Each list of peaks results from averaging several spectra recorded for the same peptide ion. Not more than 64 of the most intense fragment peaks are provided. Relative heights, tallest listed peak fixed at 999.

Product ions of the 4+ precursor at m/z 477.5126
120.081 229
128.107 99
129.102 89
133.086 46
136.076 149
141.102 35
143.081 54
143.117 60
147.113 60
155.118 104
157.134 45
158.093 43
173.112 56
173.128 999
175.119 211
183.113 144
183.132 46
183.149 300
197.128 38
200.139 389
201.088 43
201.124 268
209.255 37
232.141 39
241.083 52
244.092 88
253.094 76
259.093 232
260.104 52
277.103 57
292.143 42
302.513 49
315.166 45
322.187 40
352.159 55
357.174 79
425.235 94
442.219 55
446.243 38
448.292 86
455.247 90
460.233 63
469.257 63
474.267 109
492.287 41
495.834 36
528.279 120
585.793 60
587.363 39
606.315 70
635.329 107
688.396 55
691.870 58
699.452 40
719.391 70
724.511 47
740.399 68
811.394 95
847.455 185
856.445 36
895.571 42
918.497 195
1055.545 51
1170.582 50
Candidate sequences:
1) TVNLPIVDHAGALHFFR (99%)
PTMs: none
Chemical formula: C89H135N25O22
Intensity explained: 51%
Bonds covered: 14 of 16
Protein match: Cell division protein ZapD (zapD, P36680)
Location: 29-45
Residues whose order the peaks leave open: T1-V2, G11-A12
Peak annotations: 173.128 -> a2 | 201.124 -> b2 | 120.081 -> F immonium | 175.119 -> y1 | 918.497 -> y8 | 847.455 -> y7 | 183.113 -> b2-H2O | 528.279 -> y9++ | 635.329 -> y11++ | 425.235 -> internal PIVD | 253.094 -> internal DH | 719.391 -> y5 | 606.315 -> y4 | 740.399 -> y13++ | 469.257 -> y3 | 585.793 -> y10++ | 691.870 -> y12++ | 352.159 -> internal VDH | 1055.545 -> y9 | 1170.582 -> y10 | 315.166 -> b3 | 158.093 -> y1-NH3 | 322.187 -> y2

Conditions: The biological material was derived from Escherichia coli. MS/MS fragmentation: HCD.